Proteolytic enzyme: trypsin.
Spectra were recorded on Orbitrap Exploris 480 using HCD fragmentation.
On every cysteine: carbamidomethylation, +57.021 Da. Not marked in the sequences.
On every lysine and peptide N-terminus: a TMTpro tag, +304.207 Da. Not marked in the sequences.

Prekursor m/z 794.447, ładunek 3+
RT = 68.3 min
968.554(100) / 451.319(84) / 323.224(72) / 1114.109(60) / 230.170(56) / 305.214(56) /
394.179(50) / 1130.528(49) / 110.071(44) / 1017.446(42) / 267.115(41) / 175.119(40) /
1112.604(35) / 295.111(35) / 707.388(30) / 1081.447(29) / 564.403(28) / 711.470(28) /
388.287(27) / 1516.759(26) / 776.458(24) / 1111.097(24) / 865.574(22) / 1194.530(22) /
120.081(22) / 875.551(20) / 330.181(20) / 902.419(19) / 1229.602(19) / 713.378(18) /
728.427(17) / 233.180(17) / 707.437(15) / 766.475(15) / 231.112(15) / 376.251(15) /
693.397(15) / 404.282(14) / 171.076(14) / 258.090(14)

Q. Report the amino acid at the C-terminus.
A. Lysine, symbol K.

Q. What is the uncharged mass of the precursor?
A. 2380.319 Da, found by subtracting 1.00728 from the m/z and multiplying the difference by 3.

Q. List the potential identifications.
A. AGKPYCQPCFLK
Match probability: 99%

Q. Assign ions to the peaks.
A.
mz,ion
451.319,y1
564.403,y2
711.470,y3
968.554,y5
1516.759,y9
376.251,b1
865.574,b3
707.388,b7^2+
120.081,imm(F)
305.214,tag ion

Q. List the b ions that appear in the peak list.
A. b1, b3 and b7.